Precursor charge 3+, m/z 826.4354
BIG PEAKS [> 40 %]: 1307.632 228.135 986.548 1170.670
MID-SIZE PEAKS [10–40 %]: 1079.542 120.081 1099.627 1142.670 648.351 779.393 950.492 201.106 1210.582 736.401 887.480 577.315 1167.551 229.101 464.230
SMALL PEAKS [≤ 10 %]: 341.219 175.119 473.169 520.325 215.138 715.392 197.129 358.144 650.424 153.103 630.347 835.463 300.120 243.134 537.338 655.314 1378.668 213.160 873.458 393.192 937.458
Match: ELPRPFFVLAPMEDVTDVVFR (99%)
Elemental formula: C116H177N27O31S; Precursor error: +0.8 ppm; Matched intensity: 68%; From protein: Probable tRNA-dihydrouridine synthase 2 (dus2, O31546); Taxon: Bacillus subtilis; Precursor neutral mass: 2476.284 Da; Order not shown by the fragments: E1-L2, P3-F7, T16-D17, V18-F20
Fragment ions:
120.081 Imm-F
175.119 y1
201.106 PM-CO internal
213.160 VL internal
215.138 a2
229.101 PM internal
243.134 b2
358.144 PME internal
473.169 PMED internal
520.325 y4
736.401 y6
835.463 y7
887.480 b7
950.492 y8
986.548 b8
1079.542 y9
1099.627 b9
1142.670 a10
1170.670 b10
1210.582 y10
1307.632 y11
1378.668 y12

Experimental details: Sample: Bacillus subtilis subsp. subtilis str. 168. Sample details: strain: 168. The proteins had been digested by trypsin. These spectra were measured on Q Exactive.